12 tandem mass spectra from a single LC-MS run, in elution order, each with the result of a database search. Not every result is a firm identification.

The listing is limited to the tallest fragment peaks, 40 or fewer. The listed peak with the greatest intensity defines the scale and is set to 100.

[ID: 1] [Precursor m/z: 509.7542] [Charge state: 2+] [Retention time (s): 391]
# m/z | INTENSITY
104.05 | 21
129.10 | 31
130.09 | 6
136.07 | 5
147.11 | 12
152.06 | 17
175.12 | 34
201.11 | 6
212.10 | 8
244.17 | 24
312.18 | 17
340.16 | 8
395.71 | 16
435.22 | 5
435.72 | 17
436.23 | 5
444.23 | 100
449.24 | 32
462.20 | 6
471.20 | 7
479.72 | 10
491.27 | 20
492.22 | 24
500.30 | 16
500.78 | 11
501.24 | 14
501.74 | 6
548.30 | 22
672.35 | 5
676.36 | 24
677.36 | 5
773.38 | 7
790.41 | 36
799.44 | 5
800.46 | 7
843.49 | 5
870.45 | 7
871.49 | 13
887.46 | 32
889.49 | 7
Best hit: MPNQVHHR (0.99)
Formula: C42H67N17O11S; Precursor mass error: +1.2 ppm; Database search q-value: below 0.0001; Order not fixed by the main ion series: none
Peak labels: {"444.23": "y7 2+", "790.41": "y6", "175.12": "y1", "449.24": "y3", "887.46": "y7", "676.36": "y5", "548.30": "y4", "104.05": "M immonium", "312.18": "y2", "435.72": "y7-NH3 2+", "395.71": "y6 2+", "501.24": "p-NH3 2+", "340.16": "int. PNQ", "212.10": "int. PN", "471.20": "b4", "773.38": "y6-NH3", "201.11": "a2"}

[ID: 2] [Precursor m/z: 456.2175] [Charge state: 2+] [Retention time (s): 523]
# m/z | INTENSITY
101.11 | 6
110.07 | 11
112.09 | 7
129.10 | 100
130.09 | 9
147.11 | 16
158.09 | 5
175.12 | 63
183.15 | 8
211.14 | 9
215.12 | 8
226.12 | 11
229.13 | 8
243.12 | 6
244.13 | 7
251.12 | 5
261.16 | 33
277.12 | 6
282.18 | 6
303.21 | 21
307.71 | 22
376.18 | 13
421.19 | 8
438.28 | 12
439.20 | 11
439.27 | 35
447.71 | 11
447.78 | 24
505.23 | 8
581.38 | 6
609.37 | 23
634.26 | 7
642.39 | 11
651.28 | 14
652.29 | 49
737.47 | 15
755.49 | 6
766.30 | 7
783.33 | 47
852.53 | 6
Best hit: KMFEDNK (0.99)
Formula: C39H62N10O13S; Precursor mass error: -1.5 ppm; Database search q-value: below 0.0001; Order not fixed by the main ion series: none
Peak labels: {"129.10": "y1-H2O", "652.29": "y5", "783.33": "y6", "261.16": "y2", "147.11": "y1", "651.28": "b5", "376.18": "y3", "447.71": "p-NH3 2+", "130.09": "y1-NH3", "505.23": "y4", "766.30": "y6-NH3", "634.26": "b5-NH3", "244.13": "y2-NH3", "243.12": "b2-NH3", "101.11": "a1"}

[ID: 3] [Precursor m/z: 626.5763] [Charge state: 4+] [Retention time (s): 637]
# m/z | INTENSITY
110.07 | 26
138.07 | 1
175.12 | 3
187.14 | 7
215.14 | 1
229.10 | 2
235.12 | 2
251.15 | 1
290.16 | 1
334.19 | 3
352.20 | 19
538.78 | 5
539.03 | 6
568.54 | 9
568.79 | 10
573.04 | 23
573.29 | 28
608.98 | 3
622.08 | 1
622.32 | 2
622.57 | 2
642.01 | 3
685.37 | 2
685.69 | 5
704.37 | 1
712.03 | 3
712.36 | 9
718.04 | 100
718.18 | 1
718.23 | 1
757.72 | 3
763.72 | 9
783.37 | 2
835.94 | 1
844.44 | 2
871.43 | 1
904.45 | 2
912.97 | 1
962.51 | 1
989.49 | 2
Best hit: TLHPMVHGGLLHRRDNEEHVR (0.90)
Formula: C106H171N39O30S; Precursor mass error: -0.6 ppm; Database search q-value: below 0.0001; Order not fixed by the main ion series: T1-L2, G8-D15, N16-V20
Peak labels: {"718.04": "y18 3+", "573.29": "y19 4+ isotope", "110.07": "H immonium", "573.04": "y19 4+", "352.20": "b3", "763.72": "y19 3+", "187.14": "a2", "539.03": "y18 4+ isotope", "685.69": "y17 3+", "538.78": "y18 4+", "334.19": "b3-H2O", "175.12": "y1", "642.01": "y16 3+", "608.98": "y15 3+", "622.32": "p-NH3 4+", "783.37": "y6", "622.57": "p-NH3 4+ isotope", "229.10": "int. PM", "844.44": "y14 2+", "235.12": "int. HP", "904.45": "y15-NH3 2+", "835.94": "y14-NH3 2+", "912.97": "y15 2+", "622.08": "p-H2O 4+", "251.15": "int. LH", "962.51": "y16 2+", "215.14": "b2"}

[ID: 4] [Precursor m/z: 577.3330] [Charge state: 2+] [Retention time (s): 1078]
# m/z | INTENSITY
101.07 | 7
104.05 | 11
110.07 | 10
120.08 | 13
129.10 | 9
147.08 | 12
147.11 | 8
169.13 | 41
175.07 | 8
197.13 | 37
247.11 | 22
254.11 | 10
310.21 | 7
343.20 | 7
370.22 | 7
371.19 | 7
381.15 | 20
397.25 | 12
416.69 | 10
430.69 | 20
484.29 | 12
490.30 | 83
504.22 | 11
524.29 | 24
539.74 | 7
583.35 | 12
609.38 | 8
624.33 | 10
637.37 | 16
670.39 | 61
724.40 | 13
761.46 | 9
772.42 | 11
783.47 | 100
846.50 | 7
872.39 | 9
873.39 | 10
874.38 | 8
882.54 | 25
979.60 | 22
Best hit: SSPVISVSHLK (0.99)
Formula: C51H88N14O16; Precursor mass error: +1.0 ppm; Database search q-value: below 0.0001; Order not fixed by the main ion series: I5-S6, H9-L10
Peak labels: {"783.47": "y7", "490.30": "y9 2+", "169.13": "int. PV-CO", "197.13": "int. PV", "882.54": "y8", "979.60": "y9", "397.25": "y3", "583.35": "y5", "147.08": "a2", "484.29": "y4", "254.11": "b3-H2O", "110.07": "H immonium", "129.10": "y1-H2O", "147.11": "y1", "175.07": "b2", "310.21": "int. PVI"}

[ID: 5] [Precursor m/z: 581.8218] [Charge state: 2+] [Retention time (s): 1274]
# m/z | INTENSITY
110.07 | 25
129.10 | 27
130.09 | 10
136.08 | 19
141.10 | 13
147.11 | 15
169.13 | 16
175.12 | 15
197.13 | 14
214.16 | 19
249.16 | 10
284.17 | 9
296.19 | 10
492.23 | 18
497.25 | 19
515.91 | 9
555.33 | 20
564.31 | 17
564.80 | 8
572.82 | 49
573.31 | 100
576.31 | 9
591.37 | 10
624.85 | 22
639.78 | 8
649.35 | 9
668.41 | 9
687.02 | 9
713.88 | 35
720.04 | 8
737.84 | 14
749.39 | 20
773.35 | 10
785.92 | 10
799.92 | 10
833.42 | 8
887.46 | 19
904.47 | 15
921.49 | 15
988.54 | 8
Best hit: QIAGSDFLRR (0.90)
Formula: C50H83N17O15; Precursor mass error: +3.1 ppm; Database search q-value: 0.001; Order not fixed by the main ion series: Q1-I2, A3-D6, F7-R9
Peak labels: {"573.31": "p-NH3 2+", "572.82": "p-H2O 2+", "214.16": "a2", "175.12": "y1", "904.47": "y8-NH3", "921.49": "y8", "591.37": "y4", "988.54": "b9", "833.42": "y7-NH3"}

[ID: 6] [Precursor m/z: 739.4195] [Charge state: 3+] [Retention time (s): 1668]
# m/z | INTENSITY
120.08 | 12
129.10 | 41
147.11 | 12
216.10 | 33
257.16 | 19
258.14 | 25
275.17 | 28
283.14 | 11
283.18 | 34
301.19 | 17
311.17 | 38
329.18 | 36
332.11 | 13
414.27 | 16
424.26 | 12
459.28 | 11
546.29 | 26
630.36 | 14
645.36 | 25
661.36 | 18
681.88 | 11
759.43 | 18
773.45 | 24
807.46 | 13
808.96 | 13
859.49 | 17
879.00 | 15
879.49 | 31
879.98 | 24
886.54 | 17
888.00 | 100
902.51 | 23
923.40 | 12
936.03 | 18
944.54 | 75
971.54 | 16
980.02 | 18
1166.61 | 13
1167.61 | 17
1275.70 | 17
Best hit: GGTILGTVNKGNFAIKVGVDQK (0.99)
Formula: C98H166N28O30; Precursor mass error: +1.9 ppm; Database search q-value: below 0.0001; Order not fixed by the main ion series: G1-T3, N9-K10, G11-A14, G18-D20
Peak labels: {"888.00": "y17 2+", "944.54": "y18 2+", "129.10": "y1-H2O", "311.17": "b4-H2O", "329.18": "b4", "216.10": "b3", "879.49": "y17-NH3 2+", "275.17": "y2", "546.29": "y5", "645.36": "y6", "258.14": "y2-NH3", "773.45": "y7", "257.16": "y2-H2O", "936.03": "y18-NH3 2+", "759.43": "y14 2+", "1275.70": "y12", "301.19": "a4", "859.49": "y16 2+", "886.54": "y8", "971.54": "b20 2+", "879.00": "y17-H2O 2+", "808.96": "y15 2+", "424.26": "b5-H2O", "147.11": "y1", "120.08": "F immonium"}

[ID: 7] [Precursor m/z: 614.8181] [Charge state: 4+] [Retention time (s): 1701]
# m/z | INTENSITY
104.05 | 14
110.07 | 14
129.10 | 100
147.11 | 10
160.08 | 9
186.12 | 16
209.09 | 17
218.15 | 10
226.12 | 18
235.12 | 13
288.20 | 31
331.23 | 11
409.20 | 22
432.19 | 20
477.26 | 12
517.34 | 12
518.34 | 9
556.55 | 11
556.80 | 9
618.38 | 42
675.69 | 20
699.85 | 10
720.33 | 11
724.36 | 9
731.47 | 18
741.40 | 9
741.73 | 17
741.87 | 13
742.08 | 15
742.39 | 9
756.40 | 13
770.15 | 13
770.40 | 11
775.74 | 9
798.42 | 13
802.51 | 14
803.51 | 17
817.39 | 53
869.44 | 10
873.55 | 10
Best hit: MGKDPITCRPADLIKPGMEDLR (0.90)
Formula: C104H178N30O32S3; Precursor mass error: +1.9 ppm; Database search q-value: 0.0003; Order not fixed by the main ion series: G2-D4, P5-L13, G17-D20, L21-R22
Peak labels: {"817.39": "y7", "288.20": "y2", "409.20": "y7 2+", "432.19": "b4", "675.69": "y18 3+", "104.05": "M immonium", "756.40": "b14 2+", "720.33": "y6", "699.85": "b13 2+", "775.74": "y21 3+"}
Likely co-fragmented peptide: NKPHVNVGTIGHVDHGKTSLTAAITSVLAK (5+, m/z 613.94): y1 147.11, y2 218.15, y3 331.23, b4 477.26, y6 618.38, y7 731.47, y8 802.51

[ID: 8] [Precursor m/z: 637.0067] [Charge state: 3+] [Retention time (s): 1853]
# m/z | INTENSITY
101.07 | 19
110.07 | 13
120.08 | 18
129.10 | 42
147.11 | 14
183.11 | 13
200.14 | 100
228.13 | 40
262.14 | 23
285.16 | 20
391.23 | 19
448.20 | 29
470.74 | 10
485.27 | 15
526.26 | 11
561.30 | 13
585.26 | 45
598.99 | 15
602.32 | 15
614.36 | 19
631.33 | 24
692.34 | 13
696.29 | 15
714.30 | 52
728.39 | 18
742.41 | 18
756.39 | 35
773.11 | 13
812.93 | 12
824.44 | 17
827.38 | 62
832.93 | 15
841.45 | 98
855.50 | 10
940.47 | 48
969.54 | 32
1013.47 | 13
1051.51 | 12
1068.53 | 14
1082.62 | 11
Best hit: NLGLKDSLQLLEHGEDK (0.99)
Formula: C82H137N23O29; Precursor mass error: +1.6 ppm; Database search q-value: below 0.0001; Order not fixed by the main ion series: D6-S7, G14-E15
Peak labels: {"200.14": "a2", "841.45": "y15 2+", "827.38": "y7", "714.30": "y6", "940.47": "y8", "585.26": "y5", "129.10": "y1-H2O", "228.13": "b2", "756.39": "y13 2+", "969.54": "b9", "448.20": "y4", "631.33": "p-NH3 3+", "262.14": "y2", "285.16": "b3", "101.07": "Q immonium", "728.39": "b7", "824.44": "b15 2+", "598.99": "y16 3+", "832.93": "y15-NH3 2+", "696.29": "y6-H2O", "485.27": "b9 2+", "147.11": "y1", "1068.53": "y9", "561.30": "y15 3+", "692.34": "y12 2+", "110.07": "H immonium", "812.93": "y14 2+", "1051.51": "y9-NH3", "526.26": "y9-NH3 2+", "1082.62": "b10", "470.74": "y8 2+"}

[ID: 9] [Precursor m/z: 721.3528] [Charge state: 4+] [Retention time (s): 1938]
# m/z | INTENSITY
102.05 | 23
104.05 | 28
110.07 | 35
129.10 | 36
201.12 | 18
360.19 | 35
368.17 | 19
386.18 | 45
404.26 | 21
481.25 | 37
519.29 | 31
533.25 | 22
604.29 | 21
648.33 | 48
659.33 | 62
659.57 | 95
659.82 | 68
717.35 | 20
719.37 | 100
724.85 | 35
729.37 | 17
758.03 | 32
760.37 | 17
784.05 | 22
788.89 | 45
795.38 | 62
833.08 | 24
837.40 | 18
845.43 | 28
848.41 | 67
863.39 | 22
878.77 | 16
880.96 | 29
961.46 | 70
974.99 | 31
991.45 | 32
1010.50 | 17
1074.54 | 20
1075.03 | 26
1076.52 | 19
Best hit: FTHFAMGAAGMALKDSGLDLEAEDKTR (0.99)
Formula: C124H196N34O41S2; Precursor mass error: +2.9 ppm; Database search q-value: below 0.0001; Order not fixed by the main ion series: F1-T2, G7-A8, D15-L18, K25-R27
Peak labels: {"719.37": "y6", "659.57": "y25 4+ isotope", "961.46": "b19 2+", "659.82": "y25 4+ 2nd isotope", "848.41": "y7", "659.33": "y25 4+", "648.33": "y5", "788.89": "y14 2+", "386.18": "b3", "481.25": "y8 2+", "360.19": "y6 2+", "110.07": "H immonium", "724.85": "y13 2+", "991.45": "b10", "519.29": "y4", "974.99": "y18 2+", "880.96": "y16 2+", "104.05": "M immonium", "845.43": "y15 2+", "833.08": "y24 3+", "102.05": "E immonium", "863.39": "b8", "784.05": "y23 3+", "533.25": "b4", "404.26": "y3", "604.29": "b5", "1074.54": "y21 2+", "368.17": "b6 2+", "1076.52": "y9", "760.37": "y22 3+", "1010.50": "y19 2+", "878.77": "y25 3+"}

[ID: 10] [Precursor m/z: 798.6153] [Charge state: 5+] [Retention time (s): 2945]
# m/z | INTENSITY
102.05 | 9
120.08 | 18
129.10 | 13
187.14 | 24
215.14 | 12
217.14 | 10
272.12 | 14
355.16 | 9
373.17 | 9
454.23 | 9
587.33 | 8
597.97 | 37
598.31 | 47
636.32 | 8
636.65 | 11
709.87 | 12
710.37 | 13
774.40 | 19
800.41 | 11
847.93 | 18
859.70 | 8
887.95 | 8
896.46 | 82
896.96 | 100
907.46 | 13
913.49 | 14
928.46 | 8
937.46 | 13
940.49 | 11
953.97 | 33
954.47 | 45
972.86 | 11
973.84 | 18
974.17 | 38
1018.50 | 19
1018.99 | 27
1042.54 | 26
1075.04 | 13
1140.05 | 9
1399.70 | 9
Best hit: TISSSYGEFTPLVLEGTVLFQTKDKNPVYIFDHSR (0.60)
Peak labels: {"187.14": "a2", "1018.50": "y8-H2O", "774.40": "y6", "120.08": "F immonium", "937.46": "y7", "215.14": "b2", "972.86": "y25 3+", "102.05": "E immonium"}

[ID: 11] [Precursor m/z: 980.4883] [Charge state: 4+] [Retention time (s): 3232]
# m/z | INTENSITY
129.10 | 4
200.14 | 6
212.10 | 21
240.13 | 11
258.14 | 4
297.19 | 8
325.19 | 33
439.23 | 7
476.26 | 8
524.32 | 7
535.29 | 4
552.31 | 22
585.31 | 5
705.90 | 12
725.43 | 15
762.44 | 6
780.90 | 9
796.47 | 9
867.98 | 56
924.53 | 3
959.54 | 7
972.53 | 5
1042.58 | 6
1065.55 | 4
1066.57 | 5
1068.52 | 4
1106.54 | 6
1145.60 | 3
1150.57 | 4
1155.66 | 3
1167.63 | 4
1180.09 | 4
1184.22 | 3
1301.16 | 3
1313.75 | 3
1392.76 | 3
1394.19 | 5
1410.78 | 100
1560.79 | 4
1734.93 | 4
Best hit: GSLLTMLADTEGENEEVWRNLPGFNWYAPVERPK (0.90)
Formula: C176H264N46O54S; Precursor mass error: +5.0 ppm; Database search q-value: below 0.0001; Order not fixed by the main ion series: G1-L3, L4-L7, A8-E11, G12-E13, N14-V17, R19-L21, P22-N25, P29-K34
Peak labels: {"325.19": "int. NLP", "725.43": "y6", "240.13": "b3-H2O", "780.90": "y13 2+", "796.47": "y7", "959.54": "y8", "585.31": "b6-H2O", "1394.19": "y23 2+", "972.53": "y16 2+", "129.10": "y1-H2O", "1065.55": "y17 2+", "1560.79": "y13", "258.14": "b3", "1068.52": "y27 3+", "1145.60": "y9", "1301.16": "y21 2+"}

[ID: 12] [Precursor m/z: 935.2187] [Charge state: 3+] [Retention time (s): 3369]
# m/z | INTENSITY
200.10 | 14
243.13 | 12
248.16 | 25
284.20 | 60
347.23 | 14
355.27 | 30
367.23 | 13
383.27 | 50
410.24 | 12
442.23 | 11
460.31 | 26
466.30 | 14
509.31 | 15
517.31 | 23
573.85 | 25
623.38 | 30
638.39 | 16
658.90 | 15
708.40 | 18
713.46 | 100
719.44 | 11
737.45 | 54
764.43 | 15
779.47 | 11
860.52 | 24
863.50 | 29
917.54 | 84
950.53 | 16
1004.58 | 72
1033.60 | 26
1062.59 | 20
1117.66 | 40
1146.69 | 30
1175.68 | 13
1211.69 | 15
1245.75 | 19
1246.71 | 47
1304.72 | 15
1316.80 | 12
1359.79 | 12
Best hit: LGIVPGTVPQALVAQLELSGFPGVLVTK (0.99)
Formula: C131H219N31O36; Precursor mass error: +3.0 ppm; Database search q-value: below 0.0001; Order not fixed by the main ion series: L1-I3, P5-T7, P9-A11, P22-V24, T27-K28
Peak labels: {"713.46": "y7", "917.54": "y9", "1004.58": "y10", "284.20": "b3", "737.45": "b8", "383.27": "b4", "1246.71": "y12", "1117.66": "y11", "1146.69": "b12", "355.27": "a4", "460.31": "y4", "1033.60": "b11", "248.16": "y2", "860.52": "y8", "1245.75": "b13", "638.39": "b7", "509.31": "int. PQALV", "347.23": "y3", "466.30": "int. PGVLV", "200.10": "int. QA", "367.23": "int. GIVP", "1359.79": "y13", "1316.80": "b14", "243.13": "int. LE", "410.24": "int. PQAL", "442.23": "int. AQLE", "719.44": "b8-H2O"}

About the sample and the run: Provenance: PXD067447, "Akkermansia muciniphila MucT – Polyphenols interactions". The biological material was derived from Akkermansia muciniphila ATCC BAA-835. Sample details: strain: MucT (ATCC BAA-835); material: cells; medium: basal medium; treatment: vehicle control; time: 12 h. The protease used was trypsin. Fragmentation: HCD; instrument: Orbitrap Exploris 480.